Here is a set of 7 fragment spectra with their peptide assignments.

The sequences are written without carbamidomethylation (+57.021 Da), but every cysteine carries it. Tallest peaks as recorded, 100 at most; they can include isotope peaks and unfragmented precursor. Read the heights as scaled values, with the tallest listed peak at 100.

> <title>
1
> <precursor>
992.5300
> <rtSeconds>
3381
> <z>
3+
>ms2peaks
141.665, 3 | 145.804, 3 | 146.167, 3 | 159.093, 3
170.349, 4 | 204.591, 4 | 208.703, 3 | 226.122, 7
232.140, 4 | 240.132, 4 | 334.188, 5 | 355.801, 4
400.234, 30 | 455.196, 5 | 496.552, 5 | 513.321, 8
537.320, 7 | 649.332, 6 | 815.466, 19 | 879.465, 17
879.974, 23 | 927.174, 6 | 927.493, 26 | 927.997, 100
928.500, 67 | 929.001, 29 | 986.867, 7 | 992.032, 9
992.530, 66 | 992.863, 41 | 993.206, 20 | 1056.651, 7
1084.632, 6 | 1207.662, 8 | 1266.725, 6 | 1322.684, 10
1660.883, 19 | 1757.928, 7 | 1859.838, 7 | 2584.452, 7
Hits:
#1 LLMPPVEVGGAGPPPIQDGEFTFLLPAGR 90%
Fragment assignments:
- 927.997: y17²⁺
- 928.500: y17²⁺+i
- 992.530: precursor³⁺
- 992.863: precursor³⁺+i
- 400.234: y4
- 929.001: y17²⁺+2i
- 879.974: y16²⁺+i
- 993.206: precursor³⁺+2i
- 1660.883: y15
- 879.465: y16²⁺
- 1322.684: y12
- 1207.662: y11
- 513.321: y5
- 1757.928: y16
- 226.122: internal-AGP
- 986.867: precursor-NH3³⁺
- 232.140: y2

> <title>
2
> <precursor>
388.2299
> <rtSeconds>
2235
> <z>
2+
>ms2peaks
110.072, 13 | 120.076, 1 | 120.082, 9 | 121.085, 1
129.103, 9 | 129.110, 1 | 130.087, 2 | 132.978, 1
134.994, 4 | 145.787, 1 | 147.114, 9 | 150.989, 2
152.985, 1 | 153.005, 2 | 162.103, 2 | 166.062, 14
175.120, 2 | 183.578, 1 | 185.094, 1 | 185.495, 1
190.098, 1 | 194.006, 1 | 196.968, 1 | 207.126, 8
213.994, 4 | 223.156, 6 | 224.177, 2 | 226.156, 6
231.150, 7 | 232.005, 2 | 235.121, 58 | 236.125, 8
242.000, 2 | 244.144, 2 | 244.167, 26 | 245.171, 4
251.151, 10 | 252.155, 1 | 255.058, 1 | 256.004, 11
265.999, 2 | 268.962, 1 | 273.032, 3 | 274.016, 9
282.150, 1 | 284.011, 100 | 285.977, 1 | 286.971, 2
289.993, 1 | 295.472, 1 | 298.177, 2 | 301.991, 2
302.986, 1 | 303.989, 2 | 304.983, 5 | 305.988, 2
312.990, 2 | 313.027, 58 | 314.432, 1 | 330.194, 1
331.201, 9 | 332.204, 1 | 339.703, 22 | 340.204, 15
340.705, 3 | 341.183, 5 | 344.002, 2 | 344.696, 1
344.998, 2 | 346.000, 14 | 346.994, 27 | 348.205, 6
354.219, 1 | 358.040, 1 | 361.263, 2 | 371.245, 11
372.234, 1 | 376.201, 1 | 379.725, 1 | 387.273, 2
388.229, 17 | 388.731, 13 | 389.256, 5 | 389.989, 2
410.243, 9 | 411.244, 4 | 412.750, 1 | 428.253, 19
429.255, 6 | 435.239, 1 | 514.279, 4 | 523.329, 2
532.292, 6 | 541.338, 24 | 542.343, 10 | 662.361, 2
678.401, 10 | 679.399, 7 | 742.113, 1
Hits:
#1 PHLPSPK 99%
Fragment assignments:
- 235.121: b2
- 244.167: y2
- 541.338: y5
- 339.703: y6²⁺
- 428.253: y4
- 388.229: precursor²⁺
- 340.204: y6²⁺+i
- 388.731: precursor²⁺+i
- 110.072: H immonium
- 678.401: y6
- 542.343: y5+i
- 147.114: y1
- 331.201: y3
- 129.103: y1-H2O
- 410.243: y4-H2O
- 207.126: a2
- 236.125: b2+i
- 679.399: y6+i
- 348.205: b3
- 429.255: y4+i
- 532.292: b5
- 226.156: y2-H2O
- 514.279: b5-H2O
- 411.244: y4-H2O+i
- 245.171: y2+i
- 340.705: y6²⁺+2i
- 523.329: y5-H2O
- 130.087: y1-NH3
- 298.177: internal-LPS
- 435.239: internal-HLPS
- 330.194: b3-H2O
- 332.204: y3+i

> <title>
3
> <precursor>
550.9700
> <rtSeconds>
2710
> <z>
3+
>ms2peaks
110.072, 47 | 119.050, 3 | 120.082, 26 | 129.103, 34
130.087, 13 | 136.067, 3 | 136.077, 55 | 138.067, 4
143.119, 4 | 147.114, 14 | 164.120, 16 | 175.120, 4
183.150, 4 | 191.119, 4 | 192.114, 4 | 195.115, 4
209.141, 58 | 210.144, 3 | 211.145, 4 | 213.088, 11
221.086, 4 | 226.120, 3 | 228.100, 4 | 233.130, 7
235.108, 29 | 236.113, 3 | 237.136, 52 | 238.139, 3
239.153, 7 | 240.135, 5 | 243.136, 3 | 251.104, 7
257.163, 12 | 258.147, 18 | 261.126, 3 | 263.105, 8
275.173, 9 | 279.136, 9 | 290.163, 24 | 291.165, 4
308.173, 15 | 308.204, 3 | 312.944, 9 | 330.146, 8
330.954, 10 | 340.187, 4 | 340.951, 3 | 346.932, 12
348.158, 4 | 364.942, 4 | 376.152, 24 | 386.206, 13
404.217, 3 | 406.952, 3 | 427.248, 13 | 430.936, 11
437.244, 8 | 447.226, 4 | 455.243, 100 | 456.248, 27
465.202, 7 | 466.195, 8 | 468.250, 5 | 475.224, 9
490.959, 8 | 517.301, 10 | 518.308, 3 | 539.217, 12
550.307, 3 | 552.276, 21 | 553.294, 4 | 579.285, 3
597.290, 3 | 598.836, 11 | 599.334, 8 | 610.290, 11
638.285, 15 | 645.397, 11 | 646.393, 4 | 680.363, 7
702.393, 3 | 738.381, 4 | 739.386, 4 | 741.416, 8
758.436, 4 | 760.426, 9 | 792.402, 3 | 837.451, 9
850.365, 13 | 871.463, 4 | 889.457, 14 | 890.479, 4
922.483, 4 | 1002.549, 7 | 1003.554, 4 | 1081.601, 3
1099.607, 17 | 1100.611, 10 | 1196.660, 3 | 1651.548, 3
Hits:
#1 HVAFPPLEDKLEQK 99%
Fragment assignments:
- 455.243: b4
- 209.141: a2
- 237.136: b2
- 110.072: H immonium
- 129.103: y1-H2O
- 456.248: b4+i
- 120.082: F immonium
- 290.163: b3-H2O
- 258.147: y2-NH3
- 1099.607: y9
- 308.173: b3
- 147.114: y1
- 427.248: a4
- 386.206: y3-H2O
- 130.087: y1-NH3
- 257.163: y2-H2O
- 645.397: y5
- 598.836: y10²⁺
- 517.301: y4
- 1100.611: y9+i
- 760.426: y6
- 275.173: y2
- 599.334: y10²⁺+i
- 437.244: internal-PPLE
- 1002.549: y8
- 680.363: internal-PPLEDK
- 211.145: internal-PL
- 183.150: internal-PL-CO
- 291.165: b3-H2O+i
- 340.187: internal-PLE
- 1003.554: y8+i
- 195.115: internal-PP
- 871.463: y7-H2O
- 1196.660: y10
- 238.139: b2+i
- 404.217: y3
- 518.308: y4+i
- 210.144: a2+i
- 243.136: internal-LE
- 1081.601: y9-H2O

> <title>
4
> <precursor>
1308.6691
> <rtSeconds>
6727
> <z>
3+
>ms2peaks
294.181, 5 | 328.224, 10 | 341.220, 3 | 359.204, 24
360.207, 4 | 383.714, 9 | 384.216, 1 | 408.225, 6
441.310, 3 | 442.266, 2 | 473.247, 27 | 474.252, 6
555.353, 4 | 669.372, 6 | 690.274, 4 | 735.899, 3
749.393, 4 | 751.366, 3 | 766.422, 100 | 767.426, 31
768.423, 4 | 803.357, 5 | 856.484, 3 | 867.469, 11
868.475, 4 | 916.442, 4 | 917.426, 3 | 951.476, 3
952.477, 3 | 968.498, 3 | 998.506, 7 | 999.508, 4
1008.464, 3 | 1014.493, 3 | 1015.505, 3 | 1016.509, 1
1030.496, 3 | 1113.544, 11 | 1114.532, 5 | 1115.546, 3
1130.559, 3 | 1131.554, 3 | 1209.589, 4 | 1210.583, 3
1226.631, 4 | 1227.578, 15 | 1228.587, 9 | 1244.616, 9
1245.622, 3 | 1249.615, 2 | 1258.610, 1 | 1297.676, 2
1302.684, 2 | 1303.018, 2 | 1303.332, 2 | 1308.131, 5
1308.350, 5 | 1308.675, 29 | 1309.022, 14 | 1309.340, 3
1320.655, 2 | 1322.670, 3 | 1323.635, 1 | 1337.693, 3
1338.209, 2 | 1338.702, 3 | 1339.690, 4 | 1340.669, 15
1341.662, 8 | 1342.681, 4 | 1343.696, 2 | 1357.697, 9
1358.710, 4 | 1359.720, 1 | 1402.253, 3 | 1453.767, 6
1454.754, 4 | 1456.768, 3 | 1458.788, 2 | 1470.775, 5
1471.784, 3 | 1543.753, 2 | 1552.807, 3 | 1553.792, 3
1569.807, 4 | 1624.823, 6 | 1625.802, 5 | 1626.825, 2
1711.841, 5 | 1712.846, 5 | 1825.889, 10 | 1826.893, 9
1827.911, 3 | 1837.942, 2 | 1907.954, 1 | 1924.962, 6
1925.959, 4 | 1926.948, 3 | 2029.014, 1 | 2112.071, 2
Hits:
#1 TLILNPDNSFEILVDQSVVNSGNLLNDMTPPVNPSR isolated at M+1 90%
Fragment assignments:
- 766.422: y7
- 767.426: y7+i
- 473.247: y4
- 359.204: y3
- 1340.669: y12
- 1227.578: y11
- 1113.544: y10
- 867.469: y8
- 328.224: b3
- 1825.889: y17
- 1228.587: y11+i
- 1244.616: b11
- 383.714: y7²⁺
- 1357.697: b12
- 1826.893: y17+i
- 1341.662: y12+i
- 998.506: y9
- 474.252: y4+i
- 1924.962: y18
- 1624.823: y15
- 1453.767: y13
- 408.225: internal-PPVN
- 669.372: y6
- 1711.841: y16
- 294.181: internal-PPV
- 1712.846: y16+i
- 1470.775: b13
- 555.353: b5
- 1226.631: b11-H2O
- 1569.807: y29-H2O²⁺
- 690.274: internal-PDNSFE
- 1925.959: y18+i
- 999.508: y9+i
- 1358.710: b12+i
- 360.207: y3+i
- 768.423: y7+2i
- 868.475: y8+i
- 1209.589: y11-H2O
- 1339.690: b12-H2O
- 749.393: y7-NH3
- 968.498: b9
- 1245.622: b11+i
- 441.310: b4
- 1926.948: y18+2i
- 951.476: b9-NH3
- 1210.583: y11-H2O+i
- 341.220: internal-ILN
- 1471.784: b13+i
- 1552.807: b14-NH3
- 952.477: b9-NH3+i
- 1827.911: y17+2i
- 1322.670: y12-H2O
- 1302.684: precursor-NH3³⁺
- 1303.018: precursor-NH3³⁺+i
- 384.216: y7²⁺+i
- 1323.635: y12-NH3
- 1359.720: b12+2i
- 1907.954: y18-NH3

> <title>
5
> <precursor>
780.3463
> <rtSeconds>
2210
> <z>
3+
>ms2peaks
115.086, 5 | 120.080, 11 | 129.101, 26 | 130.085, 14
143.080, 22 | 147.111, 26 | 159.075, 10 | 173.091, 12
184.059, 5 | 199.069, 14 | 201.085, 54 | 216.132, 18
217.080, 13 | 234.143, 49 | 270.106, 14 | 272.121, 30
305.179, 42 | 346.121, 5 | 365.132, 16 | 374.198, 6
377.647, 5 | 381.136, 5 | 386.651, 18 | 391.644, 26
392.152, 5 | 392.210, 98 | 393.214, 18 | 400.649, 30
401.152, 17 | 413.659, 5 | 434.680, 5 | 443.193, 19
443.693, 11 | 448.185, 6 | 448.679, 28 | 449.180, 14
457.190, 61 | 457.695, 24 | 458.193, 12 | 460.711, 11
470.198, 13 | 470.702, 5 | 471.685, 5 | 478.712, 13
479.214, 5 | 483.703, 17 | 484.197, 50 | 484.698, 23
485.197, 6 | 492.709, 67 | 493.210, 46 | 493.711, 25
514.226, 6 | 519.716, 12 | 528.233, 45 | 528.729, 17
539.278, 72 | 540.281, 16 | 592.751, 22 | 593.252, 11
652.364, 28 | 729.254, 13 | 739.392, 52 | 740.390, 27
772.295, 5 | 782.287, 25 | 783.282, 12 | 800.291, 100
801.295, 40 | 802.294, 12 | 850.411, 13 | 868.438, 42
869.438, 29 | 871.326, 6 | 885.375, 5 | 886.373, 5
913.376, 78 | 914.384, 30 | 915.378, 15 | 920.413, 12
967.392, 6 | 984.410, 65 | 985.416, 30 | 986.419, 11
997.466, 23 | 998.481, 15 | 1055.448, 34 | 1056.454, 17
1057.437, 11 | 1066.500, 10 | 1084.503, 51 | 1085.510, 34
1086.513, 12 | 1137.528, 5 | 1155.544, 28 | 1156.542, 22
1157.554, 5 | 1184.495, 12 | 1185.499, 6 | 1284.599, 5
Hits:
#1 M(+15.99)ENHNSALAAEASEESLFSASK 99%
Fragment assignments:
- 800.291: b7
- 392.210: y4
- 913.376: b8
- 539.278: y5
- 492.709: b9²⁺
- 984.410: b9
- 457.190: b8²⁺
- 201.085: internal-AE
- 739.392: y7
- 1084.503: y10
- 484.197: b9-NH3²⁺
- 234.143: y2
- 493.210: b9²⁺+i
- 528.233: b10²⁺
- 868.438: y8
- 305.179: y3
- 801.295: b7+i
- 1085.510: y10+i
- 1055.448: b10
- 914.384: b8+i
- 272.121: internal-AAE
- 985.416: b9+i
- 400.649: b7²⁺
- 869.438: y8+i
- 1155.544: y11
- 448.679: b8-NH3²⁺
- 652.364: y6
- 740.390: y7+i
- 147.111: y1
- 129.101: y1-H2O
- 391.644: b7-H2O²⁺
- 782.287: b7-H2O
- 493.711: b9²⁺+2i
- 457.695: b8²⁺+i
- 484.698: b9-NH3²⁺+i
- 997.466: y9
- 1156.542: y11+i
- 592.751: b11²⁺
- 143.080: internal-AA
- 393.214: y4+i
- 216.132: y2-H2O
- 483.703: b9-H2O²⁺
- 1056.454: b10+i
- 401.152: b7²⁺+i
- 540.281: y5+i
- 365.132: b6²⁺
- 449.180: b8-NH3²⁺+i
- 130.085: y1-NH3
- 199.069: internal-SE-H2O
- 217.080: internal-SE
- 729.254: b6
- 1184.495: b11
- 802.294: b7+2i
- 173.091: internal-AE-CO
- 920.413: b9-CH4SO
- 519.716: b10-NH3²⁺
- 458.193: b8²⁺+2i
- 1086.513: y10+2i
- 986.419: b9+2i
- 120.080: F immonium
- 593.252: b11²⁺+i
- 159.075: internal-SA
- 1066.500: y10-H2O
- 485.197: b9-NH3²⁺+2i
- 1185.499: b11+i
- 374.198: y4-H2O
- 967.392: b9-NH3
- 448.185: b8-H2O²⁺
- 885.375: a8
- 772.295: a7
- 346.121: internal-SEE
- 115.086: internal-AA-CO
- 1137.528: y11-H2O
- 886.373: a8+i
- 1157.554: y11+2i
- 1284.599: y12

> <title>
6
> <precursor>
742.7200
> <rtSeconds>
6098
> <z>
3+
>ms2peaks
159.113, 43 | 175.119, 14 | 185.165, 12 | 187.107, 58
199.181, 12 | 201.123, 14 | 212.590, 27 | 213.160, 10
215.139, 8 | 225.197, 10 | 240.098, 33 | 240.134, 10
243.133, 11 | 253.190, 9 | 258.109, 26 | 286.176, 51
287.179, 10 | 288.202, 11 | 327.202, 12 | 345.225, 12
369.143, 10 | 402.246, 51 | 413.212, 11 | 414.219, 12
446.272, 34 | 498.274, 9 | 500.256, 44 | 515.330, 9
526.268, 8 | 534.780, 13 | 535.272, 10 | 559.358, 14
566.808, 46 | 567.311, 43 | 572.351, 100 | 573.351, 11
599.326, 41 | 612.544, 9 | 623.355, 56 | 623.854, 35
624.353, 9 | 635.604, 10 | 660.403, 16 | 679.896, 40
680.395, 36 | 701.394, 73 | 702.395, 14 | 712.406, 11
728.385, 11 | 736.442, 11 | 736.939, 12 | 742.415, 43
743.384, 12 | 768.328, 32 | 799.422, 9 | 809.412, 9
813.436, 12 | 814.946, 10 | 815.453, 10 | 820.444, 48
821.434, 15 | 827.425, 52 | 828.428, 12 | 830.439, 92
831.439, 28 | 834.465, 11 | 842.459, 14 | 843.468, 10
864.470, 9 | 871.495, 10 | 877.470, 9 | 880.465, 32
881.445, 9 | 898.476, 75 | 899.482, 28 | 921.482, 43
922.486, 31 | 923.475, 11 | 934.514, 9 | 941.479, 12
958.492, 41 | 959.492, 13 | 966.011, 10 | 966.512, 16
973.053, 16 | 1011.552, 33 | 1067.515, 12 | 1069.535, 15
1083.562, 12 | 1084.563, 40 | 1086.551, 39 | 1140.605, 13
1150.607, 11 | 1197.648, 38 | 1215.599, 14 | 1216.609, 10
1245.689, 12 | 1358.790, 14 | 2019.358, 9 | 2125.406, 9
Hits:
#1 TPMGIVLDALEQQEEGINRL 99%
Fragment assignments:
- 572.351: y5
- 830.439: y7
- 898.476: b9
- 701.394: y6
- 827.425: b8
- 402.246: y3
- 500.256: b5
- 599.326: b6
- 958.492: y8
- 1086.551: y9
- 1011.552: b10
- 880.465: b9-H2O
- 831.439: y7+i
- 899.482: b9+i
- 1069.535: y9-NH3
- 702.395: y6+i
- 1215.599: y10
- 959.492: y8+i
- 1140.605: b11
- 534.780: y9-H2O²⁺
- 941.479: y8-NH3
- 828.428: b8+i
- 712.406: b7
- 573.351: y5+i
- 288.202: y2
- 1216.609: y10+i
- 535.272: y9-NH3²⁺
- 809.412: b8-H2O
- 498.274: internal-PMGIV
- 515.330: y4

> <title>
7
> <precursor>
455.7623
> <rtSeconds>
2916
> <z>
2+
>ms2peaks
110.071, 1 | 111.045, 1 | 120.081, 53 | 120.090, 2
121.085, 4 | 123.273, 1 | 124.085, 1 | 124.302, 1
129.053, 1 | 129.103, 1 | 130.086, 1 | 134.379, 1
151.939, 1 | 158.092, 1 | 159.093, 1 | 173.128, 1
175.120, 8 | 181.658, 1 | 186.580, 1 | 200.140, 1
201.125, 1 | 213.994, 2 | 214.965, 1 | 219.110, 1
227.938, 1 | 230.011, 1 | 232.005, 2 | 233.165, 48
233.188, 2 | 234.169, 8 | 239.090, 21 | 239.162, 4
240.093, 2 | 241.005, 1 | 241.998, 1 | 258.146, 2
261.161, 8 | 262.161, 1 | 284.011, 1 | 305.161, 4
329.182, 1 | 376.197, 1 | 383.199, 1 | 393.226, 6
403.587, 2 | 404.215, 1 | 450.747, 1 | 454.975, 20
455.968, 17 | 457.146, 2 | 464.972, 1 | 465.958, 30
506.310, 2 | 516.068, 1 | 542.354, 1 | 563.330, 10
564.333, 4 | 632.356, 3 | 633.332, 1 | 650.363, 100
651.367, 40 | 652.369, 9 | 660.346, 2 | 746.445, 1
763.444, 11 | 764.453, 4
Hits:
#1 FLSGLAFR 99%
Fragment assignments:
- 650.363: y6
- 120.081: F immonium
- 233.165: a2
- 651.367: y6+i
- 763.444: y7
- 563.330: y5
- 652.369: y6+2i
- 261.161: b2
- 234.169: a2+i
- 175.120: y1
- 393.226: y3
- 764.453: y7+i
- 564.333: y5+i
- 305.161: y2-NH3
- 121.085: F immonium+i
- 632.356: y6-H2O
- 258.146: internal-LSG
- 506.310: y4
- 633.332: y6-NH3
- 376.197: y3-NH3
- 201.125: internal-LS
- 173.128: internal-LS-CO
- 329.182: internal-SGLA
- 262.161: b2+i
- 158.092: y1-NH3

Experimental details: Biological source: Homo sapiens. The spectra were recorded with HCD fragmentation.